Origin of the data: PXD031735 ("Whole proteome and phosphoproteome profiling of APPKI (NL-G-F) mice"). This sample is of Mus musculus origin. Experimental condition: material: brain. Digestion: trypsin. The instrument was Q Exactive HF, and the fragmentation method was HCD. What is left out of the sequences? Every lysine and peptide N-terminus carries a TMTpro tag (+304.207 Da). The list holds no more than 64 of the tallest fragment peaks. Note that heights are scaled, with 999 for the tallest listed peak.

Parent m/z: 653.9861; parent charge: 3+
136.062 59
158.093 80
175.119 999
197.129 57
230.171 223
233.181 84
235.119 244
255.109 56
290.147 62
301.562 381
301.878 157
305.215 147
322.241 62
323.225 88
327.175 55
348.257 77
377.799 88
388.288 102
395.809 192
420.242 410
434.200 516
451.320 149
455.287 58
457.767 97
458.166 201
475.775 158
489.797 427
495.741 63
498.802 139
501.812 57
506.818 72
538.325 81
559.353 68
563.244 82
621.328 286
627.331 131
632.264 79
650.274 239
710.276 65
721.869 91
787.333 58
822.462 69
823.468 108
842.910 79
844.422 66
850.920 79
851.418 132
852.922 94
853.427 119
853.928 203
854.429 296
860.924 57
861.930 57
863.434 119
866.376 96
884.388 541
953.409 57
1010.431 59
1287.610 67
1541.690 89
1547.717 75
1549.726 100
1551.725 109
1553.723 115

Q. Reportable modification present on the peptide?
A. Yes. Modification list: phosphorylation on S4.

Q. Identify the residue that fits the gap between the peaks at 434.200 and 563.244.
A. Gap: 129.044 | Match: glutamate (E) | Residue mass: 129.043

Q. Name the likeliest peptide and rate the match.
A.
* DKGS[Phospho]PHSEGSDR (prob. 0.99)

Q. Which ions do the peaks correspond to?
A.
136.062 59 n/a
158.093 80 y1-NH3
175.119 999 y1
197.129 57 n/a
230.171 223 n/a
233.181 84 n/a
235.119 244 internal-PH
255.109 56 n/a
290.147 62 y2
301.562 381 n/a
301.878 157 n/a
305.215 147 cleaved tag
322.241 62 n/a
323.225 88 n/a
327.175 55 n/a
348.257 77 n/a
377.799 88 n/a
388.288 102 n/a
395.809 192 n/a
420.242 410 b1
434.200 516 y4
451.320 149 n/a
455.287 58 b3++
457.767 97 n/a
458.166 201 n/a
475.775 158 n/a
489.797 427 b4-H3PO4++
495.741 63 n/a
498.802 139 n/a
501.812 57 n/a
506.818 72 n/a
538.325 81 b5-H3PO4++
559.353 68 n/a
563.244 82 y5
621.328 286 precursor-H3PO4+++
627.331 131 n/a
632.264 79 y6-H2O
650.274 239 y6
710.276 65 n/a
721.869 91 y11-H3PO4++
787.333 58 y7
822.462 69 n/a
823.468 108 n/a
842.910 79 n/a
844.422 66 n/a
850.920 79 n/a
851.418 132 n/a
852.922 94 n/a
853.427 119 n/a
853.928 203 n/a
854.429 296 n/a
860.924 57 n/a
861.930 57 n/a
863.434 119 n/a
866.376 96 y8-H2O
884.388 541 y8
953.409 57 y9-H3PO4
1010.431 59 y10-H3PO4
1287.610 67 n/a
1541.690 89 n/a
1547.717 75 n/a
1549.726 100 n/a
1551.725 109 n/a
1553.723 115 n/a

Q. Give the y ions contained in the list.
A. y1, y2, y4, y5, y6, y7 and y8.

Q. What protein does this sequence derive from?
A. Glutamate receptor ionotropic, NMDA 2A (Grin2a, P35436), residues 1195 to 1206.

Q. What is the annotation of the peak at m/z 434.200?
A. It is y4 at m/z 434.200: the last 4 residues (GSDR), charge 1+.

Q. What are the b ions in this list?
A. b1 and b3.